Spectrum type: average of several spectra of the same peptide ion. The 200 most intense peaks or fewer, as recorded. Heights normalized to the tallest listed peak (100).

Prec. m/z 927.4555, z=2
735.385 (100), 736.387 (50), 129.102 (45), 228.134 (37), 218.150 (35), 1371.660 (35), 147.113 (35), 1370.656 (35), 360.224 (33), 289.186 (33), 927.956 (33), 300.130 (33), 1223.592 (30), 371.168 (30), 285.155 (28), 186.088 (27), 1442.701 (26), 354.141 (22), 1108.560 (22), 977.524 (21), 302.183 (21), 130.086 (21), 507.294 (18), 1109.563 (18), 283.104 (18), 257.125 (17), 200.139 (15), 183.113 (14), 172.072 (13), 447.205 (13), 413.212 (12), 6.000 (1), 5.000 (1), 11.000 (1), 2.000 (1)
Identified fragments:
147.113 → y(1)
218.150 → y(2)
289.186 → y(3)
360.224 → y(4)
507.294 → y(5)
735.385 → y(7)
977.524 → y(9)
1108.560 → y(10)
1223.592 → y(11)
1370.656 → y(12)
228.134 → b(2)
285.155 → b(3)
413.212 → b(4)
129.102 → y(1)-H2O
130.086 → y(1)-NH3
200.139 → a(2)
172.072 → int(NG)
186.088 → int(GQ)
257.125 → int(GQA)
300.130 → int(NGQ)
371.168 → int(NGQA)
447.205 → int(PMFA)
736.387 → y(7) M+1
1109.563 → y(10) M+1
1371.660 → y(12) M+1
Best hit: INGQAFDMNKPMFAAAK 0.99
Modified residues: none
Molecular formula: C82H128N22O23S2
Bond coverage: 13 of 16
Protein match: Multicopper oxidase CueO (cueO, P36649)
Location: 410-426
Residues whose order the peaks leave open: I1-N2, N9-K10, P11-M12

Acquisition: Sampled organism(s): Escherichia coli. Which fragmentation method? HCD.